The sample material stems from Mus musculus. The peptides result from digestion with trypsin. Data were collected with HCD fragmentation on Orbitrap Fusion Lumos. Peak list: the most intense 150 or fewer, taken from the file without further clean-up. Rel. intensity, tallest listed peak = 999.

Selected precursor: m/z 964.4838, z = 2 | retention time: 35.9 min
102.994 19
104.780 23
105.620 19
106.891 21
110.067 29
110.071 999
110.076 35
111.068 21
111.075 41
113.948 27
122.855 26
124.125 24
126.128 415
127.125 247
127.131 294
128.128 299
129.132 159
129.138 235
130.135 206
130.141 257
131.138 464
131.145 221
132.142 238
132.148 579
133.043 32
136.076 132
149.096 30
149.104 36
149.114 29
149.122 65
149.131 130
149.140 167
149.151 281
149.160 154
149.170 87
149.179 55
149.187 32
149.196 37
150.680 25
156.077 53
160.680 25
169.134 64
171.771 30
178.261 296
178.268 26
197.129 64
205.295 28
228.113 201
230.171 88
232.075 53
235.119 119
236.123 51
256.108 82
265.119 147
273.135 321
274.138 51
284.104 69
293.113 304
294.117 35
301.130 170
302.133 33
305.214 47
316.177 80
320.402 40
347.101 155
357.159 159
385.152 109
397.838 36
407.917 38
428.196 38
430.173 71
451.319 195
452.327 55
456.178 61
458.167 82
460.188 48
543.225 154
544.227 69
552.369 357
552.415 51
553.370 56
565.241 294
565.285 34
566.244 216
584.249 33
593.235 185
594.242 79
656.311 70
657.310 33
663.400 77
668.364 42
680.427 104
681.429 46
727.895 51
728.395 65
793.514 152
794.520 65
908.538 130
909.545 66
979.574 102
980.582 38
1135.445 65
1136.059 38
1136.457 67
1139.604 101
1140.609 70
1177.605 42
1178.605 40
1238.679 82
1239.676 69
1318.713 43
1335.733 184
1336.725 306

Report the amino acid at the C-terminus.
Lysine, i.e. K.

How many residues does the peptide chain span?
Peptide length = 13 residues.

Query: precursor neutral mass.
First m/z − 1.00728, then × 2: 1926.953 Da.

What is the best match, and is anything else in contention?
1. YEYHPVC[+57.0215]ADLQTK[+304.2071], 99%

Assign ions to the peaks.
451.319: y1, 552.369: y2, 680.427: y3, 793.514: y4, 908.538: y5, 979.574: y6, 1139.604: y7, 1238.679: y8, 1335.733: y9, 668.364: y9²⁺, 293.113: b2, 456.178: b3, 593.235: b4, 1135.445: b9, 663.400: y3-NH3, 1318.713: y9-NH3, 727.895: y10-H2O²⁺, 728.395: y10-NH3²⁺, 265.119: a2, 565.241: a4, 169.134: PV-CO internal, 197.129: PV internal, 232.075: C[+57.0215]A internal, 235.119: HP internal, 273.135: YH-CO internal, 301.130: YH internal, 347.101: C[+57.0215]AD internal, 357.159: PVC[+57.0215] internal, 428.196: PVC[+57.0215]A internal, 430.173: EYH internal, 460.188: C[+57.0215]ADL internal, 543.225: PVC[+57.0215]AD internal, 656.311: PVC[+57.0215]ADL internal, 110.071: Imm-H, 133.043: Imm-C(cam), 136.076: Imm-Y, 305.214: cleaved tag, 126.128: reporter, 127.125: reporter, 127.131: reporter, 128.128: reporter, 129.132: reporter, 129.138: reporter, 130.135: reporter, 130.141: reporter, 131.138: reporter, 131.145: reporter, 132.142: reporter, 132.148: reporter, 111.075: Imm-H+i, 274.138: YH-CO internal+i, 294.117: b2+i, 302.133: YH internal+i, 452.327: y1+i, 544.227: PVC[+57.0215]AD internal+i, 553.370: y2+i, 566.244: a4+i, 594.242: b4+i, 657.310: PVC[+57.0215]ADL internal+i, 681.429: y3+i, 794.520: y4+i, 909.545: y5+i, 980.582: y6+i, 1136.457: b9+i, 1140.609: y7+i, 1239.676: y8+i

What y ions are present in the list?
y1, y2, y3, y4, y5, y6, y7, y8 and y9.

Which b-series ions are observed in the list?
b2, b3, b4 and b9.